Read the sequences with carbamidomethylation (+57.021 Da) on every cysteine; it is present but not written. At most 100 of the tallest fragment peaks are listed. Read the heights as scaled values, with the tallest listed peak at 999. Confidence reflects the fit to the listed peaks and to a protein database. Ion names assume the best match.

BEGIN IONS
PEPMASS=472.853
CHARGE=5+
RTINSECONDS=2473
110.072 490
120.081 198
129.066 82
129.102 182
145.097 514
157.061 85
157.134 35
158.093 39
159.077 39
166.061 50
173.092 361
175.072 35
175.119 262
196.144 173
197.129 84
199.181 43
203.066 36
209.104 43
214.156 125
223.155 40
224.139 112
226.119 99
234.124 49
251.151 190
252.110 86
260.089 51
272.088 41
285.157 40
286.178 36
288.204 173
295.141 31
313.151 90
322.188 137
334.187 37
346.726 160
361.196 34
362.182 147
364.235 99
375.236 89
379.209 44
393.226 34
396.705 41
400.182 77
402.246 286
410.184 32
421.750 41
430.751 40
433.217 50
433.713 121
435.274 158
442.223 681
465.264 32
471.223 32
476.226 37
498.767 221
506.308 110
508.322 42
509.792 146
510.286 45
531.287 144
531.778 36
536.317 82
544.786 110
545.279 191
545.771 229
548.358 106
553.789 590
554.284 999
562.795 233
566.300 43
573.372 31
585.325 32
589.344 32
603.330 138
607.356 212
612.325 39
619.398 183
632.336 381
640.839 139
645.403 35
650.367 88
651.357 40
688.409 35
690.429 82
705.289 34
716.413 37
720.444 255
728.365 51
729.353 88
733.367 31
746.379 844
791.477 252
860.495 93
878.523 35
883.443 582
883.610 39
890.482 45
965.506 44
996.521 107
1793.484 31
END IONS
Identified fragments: 175.119 is y1 +R; 288.204 is y2 +I; 402.246 is y3 +N; 531.287 is y4 +E; 632.336 is y5 +T; 746.379 is y6 +N; 883.443 is y7 +H; 442.223 is y7²⁺; 996.521 is y8 +I; 498.767 is y8²⁺; 562.795 is y9²⁺ +Q; 612.325 is y10²⁺ +V; 640.839 is y11²⁺ +G; 173.092 is b2 +TA; 286.178 is b3 +L; 536.317 is b5 +LH; 607.356 is b6 +A; 720.444 is b7 +L; 791.477 is b8 +A; 158.093 is y1-NH3; 728.365 is y6-H2O; 729.353 is y6-NH3; 433.217 is y7-H2O²⁺; 433.713 is y7-NH3²⁺; 553.789 is y9-H2O²⁺; 554.284 is y9-NH3²⁺; 603.330 is y10-H2O²⁺; 589.344 is b6-H2O; 860.495 is b9-H2O; 430.751 is b9-H2O²⁺; 531.778 is b11-H2O²⁺; 145.097 is a2; 508.322 is a5; 157.061 is internal SS-H2O; 159.077 is internal AS; 175.072 is internal SS; 203.066 is internal SD; 209.104 is internal HA; 223.155 is internal LH-CO; 251.151 is internal LH; 252.110 is internal HN; 260.089 is internal SDG; 285.157 is internal GVQ; 322.188 is internal LHA; 364.235 is internal LLH; 379.209 is internal QIH; 393.226 is internal HALA; 400.182 is internal DGVQ; 435.274 is internal ALLH; 110.072 is immonium H
Putative peptide: TALLHALASSDGVQIHNTENIR (0.99)
Calculated mass: 2359.2244 Da | Explained intensity: 72% | Bonds covered: 17 of 21 | Protein: Ankyrin repeat and SOCS box protein 6 (ASB6, Q9NWX5) | Protein positions: 173-194 | Organism: Homo sapiens | Residues whose order the peaks leave open: T1-A2, L4-H5, S9-D11

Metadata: The sample under study is from Homo sapiens. Digestion protease: trypsin. The method of fragmentation was HCD.